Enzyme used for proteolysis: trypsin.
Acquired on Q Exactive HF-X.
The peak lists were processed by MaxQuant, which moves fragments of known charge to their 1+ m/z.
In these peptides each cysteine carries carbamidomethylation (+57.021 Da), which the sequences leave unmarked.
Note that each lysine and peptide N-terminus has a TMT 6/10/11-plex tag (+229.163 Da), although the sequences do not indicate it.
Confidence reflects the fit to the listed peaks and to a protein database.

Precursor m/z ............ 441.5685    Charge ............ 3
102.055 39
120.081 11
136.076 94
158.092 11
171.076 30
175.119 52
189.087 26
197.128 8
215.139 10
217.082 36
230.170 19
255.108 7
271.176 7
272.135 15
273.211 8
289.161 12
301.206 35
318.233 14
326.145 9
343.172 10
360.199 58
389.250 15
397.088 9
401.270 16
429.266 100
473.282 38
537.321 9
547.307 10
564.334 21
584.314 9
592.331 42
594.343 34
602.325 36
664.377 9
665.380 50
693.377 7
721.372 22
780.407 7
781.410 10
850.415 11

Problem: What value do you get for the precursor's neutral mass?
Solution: The m/z less the proton mass (1.00728), all multiplied by 3, is 1321.684 Da.

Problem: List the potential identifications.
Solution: AQYEEIANR
Assignment confidence: 0.99

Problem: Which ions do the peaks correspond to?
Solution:
| m/z | ion |
|---|---|
| 429.266 | b(2)+ |
| 136.076 | imm. Y |
| 360.199 | y(3)+ |
| 175.119 | y(1)+ |
| 592.331 | b(3)+ |
| 102.055 | imm. E |
| 473.282 | y(4)+ |
| 602.325 | y(5)+ |
| 301.206 | b(1)+ |
| 721.372 | b(4)+ |
| 564.334 | a(3)+ |
| 230.170 | intact tag |
| 401.270 | a(2)+ |
| 272.135 | y(2)-NH3+ |
| 289.161 | y(2)+ |
| 850.415 | b(5)+ |
| 158.092 | y(1)-NH3+ |
| 343.172 | y(3)-NH3+ |
| 584.314 | y(5)-H2O+ |
| 273.211 | a(1)+ |
| 693.377 | a(4)+ |

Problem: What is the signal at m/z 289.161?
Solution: The annotation at m/z 289.161 is y(2)+, which stands for the last 2 residues (NR), charge 1+.